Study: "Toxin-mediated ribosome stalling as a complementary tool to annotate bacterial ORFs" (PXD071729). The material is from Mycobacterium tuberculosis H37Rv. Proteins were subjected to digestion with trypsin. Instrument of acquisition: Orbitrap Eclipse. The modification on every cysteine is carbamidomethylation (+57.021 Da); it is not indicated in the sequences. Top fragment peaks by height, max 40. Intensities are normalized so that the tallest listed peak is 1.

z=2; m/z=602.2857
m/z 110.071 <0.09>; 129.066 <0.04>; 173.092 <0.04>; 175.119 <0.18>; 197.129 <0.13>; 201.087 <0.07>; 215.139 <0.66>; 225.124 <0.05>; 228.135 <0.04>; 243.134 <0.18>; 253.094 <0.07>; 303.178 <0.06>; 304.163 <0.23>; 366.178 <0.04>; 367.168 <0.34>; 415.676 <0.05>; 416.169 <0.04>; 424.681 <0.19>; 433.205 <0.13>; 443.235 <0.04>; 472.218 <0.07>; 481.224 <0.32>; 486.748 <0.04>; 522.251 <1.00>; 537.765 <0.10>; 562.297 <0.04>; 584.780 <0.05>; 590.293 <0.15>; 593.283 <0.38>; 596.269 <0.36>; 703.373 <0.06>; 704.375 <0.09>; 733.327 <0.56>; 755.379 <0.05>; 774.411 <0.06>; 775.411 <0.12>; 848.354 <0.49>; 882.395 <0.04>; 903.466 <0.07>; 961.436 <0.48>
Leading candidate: EILDHYEER, probability 0.99
PTMs: none
Formula: C52H78N14O19
Precursor error: +0.1 ppm
Bonds covered: 8 of 8
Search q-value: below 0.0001
From protein: DNA-directed RNA polymerase subunit beta' (rpoC, P9WGY7)
Location: 744-752
Taxon: Mycobacterium tuberculosis
Assigned peaks: 110.071 (imm(H)), 175.119 (y1), 215.139 (a2), 225.124 (b2-H2O), 243.134 (b2), 253.094 (DH internal), 304.163 (y2), 366.178 (LDH internal), 367.168 (y5^2+), 415.676 (y6-H2O^2+), 416.169 (y6-NH3^2+), 424.681 (y6^2+), 433.205 (y3), 472.218 (y7-H2O^2+), 481.224 (y7^2+), 537.765 (y8^2+), 590.293 (b5-H2O), 593.283 (p-H2O^2+), 596.269 (y4), 733.327 (y5), 848.354 (y6), 882.395 (b7-H2O), 961.436 (y7)